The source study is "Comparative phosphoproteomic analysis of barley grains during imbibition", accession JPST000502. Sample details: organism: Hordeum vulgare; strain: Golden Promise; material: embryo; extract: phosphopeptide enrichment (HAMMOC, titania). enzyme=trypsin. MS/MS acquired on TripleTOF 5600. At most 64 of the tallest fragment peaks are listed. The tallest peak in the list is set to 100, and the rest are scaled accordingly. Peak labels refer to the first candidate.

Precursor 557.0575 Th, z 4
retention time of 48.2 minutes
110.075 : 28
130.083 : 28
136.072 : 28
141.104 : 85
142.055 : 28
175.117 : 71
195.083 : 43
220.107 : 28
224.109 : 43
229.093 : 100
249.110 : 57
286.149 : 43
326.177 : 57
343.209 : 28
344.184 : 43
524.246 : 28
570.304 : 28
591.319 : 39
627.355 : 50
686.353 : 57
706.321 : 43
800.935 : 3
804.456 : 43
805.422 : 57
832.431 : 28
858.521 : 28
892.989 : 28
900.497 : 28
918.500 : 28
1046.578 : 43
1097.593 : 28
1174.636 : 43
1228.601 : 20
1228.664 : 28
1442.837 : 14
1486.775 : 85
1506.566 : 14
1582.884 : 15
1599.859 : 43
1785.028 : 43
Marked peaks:
y1 175.117
y3 343.209
y7 804.456
y9 1046.578
y10 1174.636
y14 1486.775
y15 1599.859
y17²⁺ 892.989
b2 229.093
y3-NH3 326.177
y8-NH3 900.497
y11-NH3 1228.664
internal ELT 344.184
Best match: NNVIGKLGSPAQELTFGRPAR (probable, 90%)
Mods: none
Calculated mass: 2224.2076 Da
Precursor error: -3.0 ppm
Intensity explained: 41%
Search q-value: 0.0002